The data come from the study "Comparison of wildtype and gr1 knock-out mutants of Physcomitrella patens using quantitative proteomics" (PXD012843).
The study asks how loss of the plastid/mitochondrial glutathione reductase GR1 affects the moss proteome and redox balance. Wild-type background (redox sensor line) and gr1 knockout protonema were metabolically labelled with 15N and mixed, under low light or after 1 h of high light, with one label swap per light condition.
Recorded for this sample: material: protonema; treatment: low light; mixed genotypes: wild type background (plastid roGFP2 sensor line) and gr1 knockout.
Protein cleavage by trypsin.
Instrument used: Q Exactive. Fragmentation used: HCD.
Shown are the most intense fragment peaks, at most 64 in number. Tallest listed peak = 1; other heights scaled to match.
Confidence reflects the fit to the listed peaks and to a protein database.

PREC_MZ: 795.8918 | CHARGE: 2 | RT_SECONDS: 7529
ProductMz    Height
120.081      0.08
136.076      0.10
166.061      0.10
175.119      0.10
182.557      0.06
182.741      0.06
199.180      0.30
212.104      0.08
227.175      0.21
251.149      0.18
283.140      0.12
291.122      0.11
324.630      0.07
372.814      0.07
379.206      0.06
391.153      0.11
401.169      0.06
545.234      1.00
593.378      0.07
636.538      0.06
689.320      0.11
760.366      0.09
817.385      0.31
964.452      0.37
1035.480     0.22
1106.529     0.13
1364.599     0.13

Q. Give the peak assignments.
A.
mz,ion
175.119,y1
689.320,y6
760.366,y7
817.385,y8
964.452,y9
1035.480,y10
1106.529,y11
1364.599,y13
227.175,b2
199.180,a2
401.169,internal-EEAA
120.081,imm F

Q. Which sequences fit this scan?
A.
1. LIEEAAFGAAQEADR: very strong

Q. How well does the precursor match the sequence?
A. By calculation the m/z is 795.8916, which means an error of +0.3 ppm.

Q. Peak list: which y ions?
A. y1, y6, y7, y8, y9, y10, y11 and y13.

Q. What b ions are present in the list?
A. b2.